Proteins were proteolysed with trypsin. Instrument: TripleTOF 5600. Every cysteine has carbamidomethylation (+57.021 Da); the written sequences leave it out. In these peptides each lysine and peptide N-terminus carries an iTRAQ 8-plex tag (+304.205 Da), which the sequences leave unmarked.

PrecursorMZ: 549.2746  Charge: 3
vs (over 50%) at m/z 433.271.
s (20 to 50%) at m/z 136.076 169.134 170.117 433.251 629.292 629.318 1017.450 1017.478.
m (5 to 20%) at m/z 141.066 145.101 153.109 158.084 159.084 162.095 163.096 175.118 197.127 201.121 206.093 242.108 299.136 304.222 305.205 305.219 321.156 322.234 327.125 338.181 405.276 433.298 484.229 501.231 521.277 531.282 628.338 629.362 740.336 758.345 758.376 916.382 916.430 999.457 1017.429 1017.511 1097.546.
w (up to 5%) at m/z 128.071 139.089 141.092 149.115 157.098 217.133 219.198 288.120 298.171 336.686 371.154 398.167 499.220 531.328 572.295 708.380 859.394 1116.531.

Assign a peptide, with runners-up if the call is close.
QPVTGTEGAYYR
Match confidence: high, 99%

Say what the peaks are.
b1 at 433.271 | Y immonium at 136.076 | y9 at 1017.450 | y1 at 175.118 | y9-H2O at 999.457 | y2-NH3 at 321.156 | a1 at 405.276 | y2 at 338.181 | y6-H2O at 740.336 | y6 at 758.345 | y7 at 859.394 | y10 at 1116.531 | int AYY at 398.167 | int GTE at 288.120

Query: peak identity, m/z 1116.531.
m/z 1116.531 is identified as y10, representing the last 10 residues (VTGTEGAYYR), charge 1+.